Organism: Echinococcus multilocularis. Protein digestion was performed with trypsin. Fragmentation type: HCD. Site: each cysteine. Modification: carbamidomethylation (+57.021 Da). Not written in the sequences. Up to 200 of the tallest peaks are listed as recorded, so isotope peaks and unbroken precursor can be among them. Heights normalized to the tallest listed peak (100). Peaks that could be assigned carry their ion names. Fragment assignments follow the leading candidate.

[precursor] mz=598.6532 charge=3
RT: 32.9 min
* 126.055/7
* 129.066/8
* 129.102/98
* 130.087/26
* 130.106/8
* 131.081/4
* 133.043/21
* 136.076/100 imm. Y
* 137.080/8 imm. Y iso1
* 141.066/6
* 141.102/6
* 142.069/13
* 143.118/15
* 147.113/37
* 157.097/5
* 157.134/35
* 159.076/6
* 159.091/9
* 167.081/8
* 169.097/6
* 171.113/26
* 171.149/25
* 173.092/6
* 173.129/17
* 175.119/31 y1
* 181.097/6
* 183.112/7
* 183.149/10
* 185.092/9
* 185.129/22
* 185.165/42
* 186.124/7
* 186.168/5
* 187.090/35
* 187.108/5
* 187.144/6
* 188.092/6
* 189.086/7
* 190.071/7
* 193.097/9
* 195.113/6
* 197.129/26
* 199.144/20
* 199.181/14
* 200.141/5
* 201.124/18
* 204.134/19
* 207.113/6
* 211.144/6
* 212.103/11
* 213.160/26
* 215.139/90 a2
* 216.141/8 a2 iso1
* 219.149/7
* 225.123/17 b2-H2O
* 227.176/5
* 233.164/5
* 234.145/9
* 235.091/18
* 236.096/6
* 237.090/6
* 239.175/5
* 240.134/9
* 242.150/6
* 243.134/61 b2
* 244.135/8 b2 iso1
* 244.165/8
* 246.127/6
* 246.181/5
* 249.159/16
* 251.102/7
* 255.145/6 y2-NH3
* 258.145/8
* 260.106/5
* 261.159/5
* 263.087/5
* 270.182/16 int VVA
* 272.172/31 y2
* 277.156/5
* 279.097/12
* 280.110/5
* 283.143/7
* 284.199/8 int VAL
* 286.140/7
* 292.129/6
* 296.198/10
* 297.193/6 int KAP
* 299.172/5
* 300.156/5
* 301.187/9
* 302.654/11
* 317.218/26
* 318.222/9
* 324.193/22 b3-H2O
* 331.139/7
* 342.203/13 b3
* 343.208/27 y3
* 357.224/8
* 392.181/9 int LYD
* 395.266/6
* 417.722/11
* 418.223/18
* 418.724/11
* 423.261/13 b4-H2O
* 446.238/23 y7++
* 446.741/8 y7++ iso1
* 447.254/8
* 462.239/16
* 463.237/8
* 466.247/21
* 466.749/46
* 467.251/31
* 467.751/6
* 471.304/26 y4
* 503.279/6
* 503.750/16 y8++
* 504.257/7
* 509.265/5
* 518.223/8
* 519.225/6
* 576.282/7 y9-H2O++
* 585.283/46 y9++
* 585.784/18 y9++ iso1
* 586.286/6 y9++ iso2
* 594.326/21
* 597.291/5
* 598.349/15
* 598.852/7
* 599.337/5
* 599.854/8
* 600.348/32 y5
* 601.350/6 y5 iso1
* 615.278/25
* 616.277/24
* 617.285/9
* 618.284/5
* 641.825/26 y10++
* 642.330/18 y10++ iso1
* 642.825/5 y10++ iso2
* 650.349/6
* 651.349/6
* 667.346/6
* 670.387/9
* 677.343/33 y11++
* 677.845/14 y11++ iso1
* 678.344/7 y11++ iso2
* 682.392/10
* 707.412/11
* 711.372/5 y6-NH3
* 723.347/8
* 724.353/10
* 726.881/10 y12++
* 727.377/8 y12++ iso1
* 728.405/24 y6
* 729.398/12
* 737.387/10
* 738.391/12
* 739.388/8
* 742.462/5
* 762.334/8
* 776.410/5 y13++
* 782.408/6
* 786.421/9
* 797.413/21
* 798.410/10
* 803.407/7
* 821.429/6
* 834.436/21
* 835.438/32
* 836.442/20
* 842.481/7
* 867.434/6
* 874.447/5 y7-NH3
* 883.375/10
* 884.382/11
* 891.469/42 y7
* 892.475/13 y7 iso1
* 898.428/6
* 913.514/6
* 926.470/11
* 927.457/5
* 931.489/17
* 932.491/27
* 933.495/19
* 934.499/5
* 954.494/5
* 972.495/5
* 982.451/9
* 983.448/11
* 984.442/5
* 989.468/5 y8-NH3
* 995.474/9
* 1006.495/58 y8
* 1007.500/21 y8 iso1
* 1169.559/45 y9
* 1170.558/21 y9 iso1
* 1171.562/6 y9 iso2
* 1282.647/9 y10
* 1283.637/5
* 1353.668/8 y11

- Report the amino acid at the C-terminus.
  Arginine, written R.

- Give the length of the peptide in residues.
  Length: 15 residues.

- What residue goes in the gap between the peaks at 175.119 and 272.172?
  Between the peaks lies a gap of 97.053, matching proline (P), for which the residue mass is 97.053.

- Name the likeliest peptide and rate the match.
  ELVVALYDYQEKAPR - 0.99

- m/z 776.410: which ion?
  At m/z 776.410 the ion is y13++, which denotes the last 13 residues (VVALYDYQEKAPR), charge 2+.

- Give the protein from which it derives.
  Spectrin alpha actinin (EmuJ_000151600, A0A087VZH0), residues 986 to 1000.